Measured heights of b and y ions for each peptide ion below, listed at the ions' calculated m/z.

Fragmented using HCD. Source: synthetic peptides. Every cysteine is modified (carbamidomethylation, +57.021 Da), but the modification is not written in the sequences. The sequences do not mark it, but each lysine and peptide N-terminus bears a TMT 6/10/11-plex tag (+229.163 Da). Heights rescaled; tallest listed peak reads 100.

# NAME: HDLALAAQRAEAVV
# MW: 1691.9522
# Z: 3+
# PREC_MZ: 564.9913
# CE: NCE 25
<118.09, 13> (y1)
<217.15, 7> (y2)
<288.19, 1> (y3)
<298.17, 6> (b3++)
<333.69, 13> (b4++)
<390.23, 14> (b5++)
<425.75, 12> (b6++)
<461.27, 3> (b7++)
<482.26, 2> (b2)
<595.34, 2> (b3)
<603.35, 3> (b9++)
<638.87, 4> (b10++)
<644.37, 1> (y6)
<666.38, 13> (b4)
<703.39, 23> (b11++)
<738.91, 100> (b12++)
<772.43, 5> (y7)
<779.46, 3> (b5)
<788.44, 59> (b13++)
<843.47, 6> (y8)
<850.50, 1> (b6)
<914.51, 7> (y9)
<1027.59, 1> (y10)

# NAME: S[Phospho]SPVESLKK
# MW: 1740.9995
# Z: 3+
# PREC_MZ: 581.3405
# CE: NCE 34
<367.27, 6> (y2++)
<376.28, 36> (y1)
<397.17, 46> (b1)
<423.81, 14> (y3++)
<467.33, 68> (y4++)
<484.20, 9> (b2)
<531.85, 22> (y5++)
<629.91, 100> (y7++)
<673.43, 75> (y8++)
<680.32, 4> (b4)
<683.87, 6> (b8++)
<733.53, 7> (y2)
<809.36, 5> (b5)
<933.65, 3> (y4)
<1062.69, 3> (y5)

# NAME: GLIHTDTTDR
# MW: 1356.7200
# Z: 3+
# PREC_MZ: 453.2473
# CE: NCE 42
<175.12, 43> (y1)
<287.19, 33> (b1)
<290.15, 3> (y2)
<325.71, 4> (b4++)
<376.24, 3> (b5++)
<391.19, 4> (y3)
<400.28, 100> (b2)
<423.19, 1> (y7++)
<433.75, 2> (b6++)
<492.24, 26> (y4)
<513.36, 45> (b3)
<607.27, 9> (y5)
<708.32, 12> (y6)
<845.37, 2> (y7)

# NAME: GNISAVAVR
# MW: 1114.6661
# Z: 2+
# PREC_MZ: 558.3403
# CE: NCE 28
<175.12, 100> (y1)
<287.19, 8> (b1)
<345.22, 7> (y3)
<401.23, 12> (b2)
<514.32, 9> (b3)
<515.33, 6> (y5)
<601.35, 10> (b4)
<602.36, 16> (y6)
<672.39, 44> (b5)
<771.46, 49> (b6)
<829.49, 8> (y8)
<842.49, 65> (b7)
<941.56, 53> (b8)

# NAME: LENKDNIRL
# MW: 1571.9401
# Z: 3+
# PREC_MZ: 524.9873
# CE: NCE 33
<472.30, 29> (b2)
<515.33, 43> (y4)
<529.82, 100> (b5++)
<551.33, 14> (y7++)
<586.84, 43> (b6++)
<643.38, 14> (b7++)

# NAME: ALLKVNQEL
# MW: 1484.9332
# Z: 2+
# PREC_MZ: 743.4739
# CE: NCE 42
<132.10, 4> (y1)
<301.21, 100> (b1)
<414.29, 91> (b2)
<442.82, 63> (b4++)
<492.35, 25> (b5++)
<527.38, 76> (b3)
<549.38, 45> (b6++)
<593.37, 4> (y8++)
<613.41, 23> (b7++)
<677.93, 15> (b8++)
<884.63, 11> (b4)
<959.57, 12> (y6)
<983.70, 3> (b5)
<1072.66, 9> (y7)
<1097.74, 3> (b6)
<1185.74, 6> (y8)

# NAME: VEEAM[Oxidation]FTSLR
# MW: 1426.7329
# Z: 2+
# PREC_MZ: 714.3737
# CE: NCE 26
<175.12, 100> (y1)
<288.20, 15> (y2)
<329.24, 81> (b1)
<375.24, 20> (y3)
<458.28, 51> (b2)
<476.28, 10> (y4)
<587.32, 57> (b3)
<623.35, 19> (y5)
<658.36, 34> (b4)
<770.39, 6> (y6)
<805.40, 36> (b5)
<841.42, 28> (y7)
<952.46, 18> (b6)
<970.47, 27> (y8)
<1053.51, 17> (b7)
<1099.51, 46> (y9)
<1140.54, 19> (b8)
<1253.63, 18> (b9)

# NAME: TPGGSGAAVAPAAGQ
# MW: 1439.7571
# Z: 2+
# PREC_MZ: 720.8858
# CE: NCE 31
<147.08, 18> (y1)
<204.10, 14> (y2)
<275.14, 17> (y3)
<331.22, 12> (b1)
<346.17, 3> (y4)
<443.22, 93> (y5)
<485.29, 1> (b3)
<514.26, 27> (y6)
<542.31, 2> (b4)
<629.35, 3> (b5)
<686.37, 5> (b6)
<757.40, 14> (b7)
<828.44, 50> (b8)
<927.51, 65> (b9)
<998.55, 100> (b10)
<1166.64, 7> (b12)
<1237.67, 5> (b13)
<1294.70, 3> (b14)

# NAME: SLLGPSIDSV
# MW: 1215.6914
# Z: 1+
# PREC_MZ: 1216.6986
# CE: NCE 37
<205.12, 2> (y2)
<317.20, 74> (b1)
<430.29, 100> (b2)
<543.37, 56> (b3)
<600.39, 41> (b4)
<617.31, 5> (y6)
<674.34, 2> (y7)
<697.44, 2> (b5)
<784.48, 15> (b6)
<897.56, 2> (b7)
<1012.59, 10> (b8)
<1099.62, 2> (b9)

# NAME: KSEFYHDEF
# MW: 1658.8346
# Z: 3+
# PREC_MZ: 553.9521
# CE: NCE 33
<166.09, 8> (y1)
<294.22, 3> (b1++)
<402.26, 14> (b3++)
<475.79, 35> (b4++)
<547.21, 4> (y4)
<557.32, 100> (b5++)
<625.85, 13> (b6++)
<683.36, 16> (b7++)
<747.89, 1> (b8++)
<950.57, 3> (b4)
<1113.63, 3> (b5)

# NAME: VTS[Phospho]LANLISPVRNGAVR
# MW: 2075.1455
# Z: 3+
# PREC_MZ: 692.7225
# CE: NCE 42
<175.12, 100> (y1)
<274.19, 3> (y2)
<329.24, 45> (b1)
<336.70, 3> (y6++)
<402.25, 26> (y4)
<430.29, 17> (b2)
<434.76, 11> (y8++)
<478.28, 11> (y9++)
<516.29, 14> (y5)
<534.82, 5> (y10++)
<591.36, 8> (y11++)
<648.38, 11> (y12++)
<683.90, 12> (y13++)
<740.44, 13> (y14++)
<781.41, 8> (b5)
<868.51, 5> (y8)